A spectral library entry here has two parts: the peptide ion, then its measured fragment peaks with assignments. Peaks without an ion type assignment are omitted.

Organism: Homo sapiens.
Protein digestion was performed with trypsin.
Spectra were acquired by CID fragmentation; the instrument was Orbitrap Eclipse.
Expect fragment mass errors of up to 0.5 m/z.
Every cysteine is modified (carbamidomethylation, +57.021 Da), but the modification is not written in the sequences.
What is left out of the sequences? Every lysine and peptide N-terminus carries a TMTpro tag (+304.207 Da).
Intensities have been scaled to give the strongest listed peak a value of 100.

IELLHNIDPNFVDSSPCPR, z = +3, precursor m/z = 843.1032
[
[455.88, 13] b5^2,
[512.87, 45] b6^2,
[529.28, 6] y4,
[547.37, 6] b2,
[569.30, 19] b7^2,
[626.98, 100] b8^2,
[638.42, 8] y11^2,
[660.47, 12] b3,
[661.40, 6] b3 13C,
[703.32, 16] y6,
[704.28, 6] y6 13C,
[732.65, 5] b10^2,
[773.50, 25] b4,
[774.49, 11] b4 13C,
[806.21, 12] b11^2,
[818.35, 16] y7,
[819.35, 4] y7 13C,
[878.08, 7] y15^2,
[910.54, 4] b5,
[912.85, 16] b13^2,
[917.40, 9] y8,
[918.51, 4] y8 13C,
[1064.48, 5] y9,
[1252.78, 7] b8,
[1253.73, 5] b8 13C,
[1275.59, 52] y11,
[1276.58, 30] y11 13C,
[1390.66, 18] y12,
[1391.66, 9] y12 13C
]
Match confidence: firm

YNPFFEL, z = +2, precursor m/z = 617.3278
[
[261.13, 12] y2,
[555.27, 21] y4,
[582.28, 61] b2,
[583.25, 14] b2 13C,
[608.15, 100] p-H2O^2,
[652.51, 35] y5,
[653.52, 10] y5 13C,
[826.46, 82] b4,
[827.53, 18] b4 13C,
[973.54, 97] b5,
[974.52, 13] b5 13C,
[1102.63, 11] b6
]
Match confidence: firm

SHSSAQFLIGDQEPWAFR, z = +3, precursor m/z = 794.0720
[
[525.16, 49] b7^2 or y8^2,
[553.50, 26] y9^2,
[581.84, 94] b8^2,
[638.48, 100] b9^2,
[666.81, 27] b10^2 or y11^2,
[676.51, 38] y5,
[853.11, 51] b13^2,
[901.50, 18] b14^2,
[1103.58, 19] b17^2,
[1105.52, 80] y9,
[1106.64, 35] y9 13C,
[1218.56, 26] y10,
[1275.83, 18] b9
]
Match confidence: firm

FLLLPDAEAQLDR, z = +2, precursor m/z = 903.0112
[
[452.28, 36] b1,
[565.35, 32] b2,
[602.27, 18] y5,
[678.52, 68] b3,
[679.46, 21] b3 13C,
[791.51, 100] b4,
[792.52, 17] b4 13C,
[802.49, 77] y7,
[803.49, 48] y7 13C,
[1003.66, 56] b6,
[1014.44, 95] y9,
[1109.59, 20] y10-H2O,
[1127.48, 59] y10,
[1240.61, 40] y11,
[1353.77, 27] y12,
[1630.85, 27] b12
]
Match confidence: firm

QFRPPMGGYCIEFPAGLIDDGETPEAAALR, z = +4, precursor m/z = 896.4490
[
[359.21, 4] y3,
[727.44, 39] y7,
[728.46, 15] y7 13C,
[806.63, 18] b11^2,
[828.50, 23] y8,
[829.47, 10] y8 13C,
[848.79, 9] y17^2,
[871.01, 43] b12^2,
[944.66, 100] b13^2,
[957.54, 9] y9,
[1014.52, 8] y10,
[1028.42, 11] b15^2,
[1056.88, 17] b16^2,
[1113.76, 35] b17^2,
[1118.71, 6] b7,
[1226.57, 7] y12-H2O,
[1227.71, 9] b19^2,
[1244.53, 11] y12,
[1245.57, 5] y12 13C,
[1378.37, 5] b22^2,
[1428.99, 11] b23^2
]
Match confidence: firm